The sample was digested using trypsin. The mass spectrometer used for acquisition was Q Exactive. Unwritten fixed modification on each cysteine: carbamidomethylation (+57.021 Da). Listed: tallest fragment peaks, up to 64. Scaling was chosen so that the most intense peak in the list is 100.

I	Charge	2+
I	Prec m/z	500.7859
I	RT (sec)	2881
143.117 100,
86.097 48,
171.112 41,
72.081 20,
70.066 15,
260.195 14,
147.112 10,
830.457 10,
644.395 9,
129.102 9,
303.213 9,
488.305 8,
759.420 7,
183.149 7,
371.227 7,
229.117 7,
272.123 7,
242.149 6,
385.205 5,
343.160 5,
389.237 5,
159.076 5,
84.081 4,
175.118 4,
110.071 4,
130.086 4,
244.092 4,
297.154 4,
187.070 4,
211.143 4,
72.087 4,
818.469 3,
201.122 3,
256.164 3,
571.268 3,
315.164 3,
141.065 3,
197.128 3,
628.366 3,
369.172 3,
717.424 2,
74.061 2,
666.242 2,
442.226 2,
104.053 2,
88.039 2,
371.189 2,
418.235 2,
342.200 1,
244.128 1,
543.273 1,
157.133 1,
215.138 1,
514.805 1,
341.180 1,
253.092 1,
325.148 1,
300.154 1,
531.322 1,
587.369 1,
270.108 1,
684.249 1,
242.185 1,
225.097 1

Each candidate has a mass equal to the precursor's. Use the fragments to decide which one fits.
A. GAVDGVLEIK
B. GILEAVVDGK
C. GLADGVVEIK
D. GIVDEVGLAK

Option C. Looking at matched b and y ions, we get 4 for A, 4 for B, 10 for C and 4 for D.

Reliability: 0.99
Annotated peaks: {"147.112": "y_1", "260.195": "y_2", "389.237": "y_3", "488.305": "y_4", "587.369": "y_5", "644.395": "y_6", "759.420": "y_7", "830.457": "y_8", "171.112": "b_2", "242.149": "b_3", "129.102": "y_1-H2O", "130.086": "y_1-NH3", "242.185": "y_2-H2O", "371.227": "y_3-H2O", "143.117": "a_2", "159.076": "int(AD-CO)", "187.070": "int(AD)", "201.122": "int(VE-CO)", "229.117": "int(VE)", "244.092": "int(ADG)", "256.164": "int(GVV)", "272.123": "int(DGV)", "300.154": "int(LAD)", "342.200": "int(VEI)", "343.160": "int(ADGV)", "371.189": "int(DGVV)", "385.205": "int(GVVE)", "72.081": "immonium V", "84.081": "immonium K-NH3", "86.097": "immonium L/I", "88.039": "immonium D"}